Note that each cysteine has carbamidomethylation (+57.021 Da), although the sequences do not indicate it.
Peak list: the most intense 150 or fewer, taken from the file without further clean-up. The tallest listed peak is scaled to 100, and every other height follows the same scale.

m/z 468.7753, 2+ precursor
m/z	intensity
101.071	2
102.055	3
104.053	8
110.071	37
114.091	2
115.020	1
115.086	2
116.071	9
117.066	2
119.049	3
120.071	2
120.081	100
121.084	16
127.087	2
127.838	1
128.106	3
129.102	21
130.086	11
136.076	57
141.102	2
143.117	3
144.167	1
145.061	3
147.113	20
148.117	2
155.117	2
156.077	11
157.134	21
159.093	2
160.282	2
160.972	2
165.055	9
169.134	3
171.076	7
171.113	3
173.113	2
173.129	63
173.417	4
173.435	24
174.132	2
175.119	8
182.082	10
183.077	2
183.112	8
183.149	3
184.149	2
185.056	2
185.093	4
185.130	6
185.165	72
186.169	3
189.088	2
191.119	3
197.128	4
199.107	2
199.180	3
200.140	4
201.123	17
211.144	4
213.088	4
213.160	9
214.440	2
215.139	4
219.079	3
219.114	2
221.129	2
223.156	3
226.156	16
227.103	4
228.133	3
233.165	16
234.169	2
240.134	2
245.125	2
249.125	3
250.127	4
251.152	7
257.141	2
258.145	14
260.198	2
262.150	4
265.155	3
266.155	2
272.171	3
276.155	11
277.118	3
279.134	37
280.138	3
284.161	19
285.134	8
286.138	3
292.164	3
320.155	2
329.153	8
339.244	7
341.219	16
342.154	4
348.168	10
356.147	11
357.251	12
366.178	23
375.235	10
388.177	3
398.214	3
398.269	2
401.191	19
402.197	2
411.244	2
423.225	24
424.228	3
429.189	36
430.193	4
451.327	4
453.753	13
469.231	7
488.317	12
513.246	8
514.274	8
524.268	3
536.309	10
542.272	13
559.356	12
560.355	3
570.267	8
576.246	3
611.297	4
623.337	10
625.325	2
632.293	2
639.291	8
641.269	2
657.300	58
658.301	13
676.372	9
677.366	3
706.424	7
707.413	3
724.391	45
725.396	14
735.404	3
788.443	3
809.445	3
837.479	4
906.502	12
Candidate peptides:
  VITSIFEK, probability 99%
Calculated mass: 935.5328 Da
Precursor error: +3.5 ppm
Matched intensity: 29%
Bonds covered: 7 of 7
Precursor neutral mass: 935.536 Da
Order not shown by the fragments: none
Peak labels: 102.055 [imm(E)] | 120.081 [imm(F)] | 121.084 [imm(F) 13C] | 129.102 [y1-H2O] | 130.086 [y1-NH3] | 147.113 [y1] | 148.117 [y1 13C] | 185.165 [a2] | 186.169 [a2 13C] | 213.160 [b2] | 258.145 [y2-H2O] | 276.155 [y2] | 423.225 [y3] | 424.228 [y3 13C] | 536.309 [y4] | 623.337 [y5] | 724.391 [y6] | 725.396 [y6 13C] | 837.479 [y7]

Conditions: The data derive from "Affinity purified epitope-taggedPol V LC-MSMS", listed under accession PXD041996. Sample: Arabidopsis thaliana. Anti-FLAG affinity purification of Pol V from T87 cells, anion exchange, filter-aided urea/IAA processing, trypsin digestion; C18 nanoLC 60 min gradient, Q Exactive data-dependent top 10 HCD. The sample: strain: T87 cell line; material: cultured cells; genotype: stably expressing 3xFLAG-10xHis-NRPE1 and GFP; extract: anti-FLAG affinity purified Pol V complex; medium: JPL3 medium. Digest: trypsin. For these measurements the instrument was Q Exactive and fragmentation was done by HCD.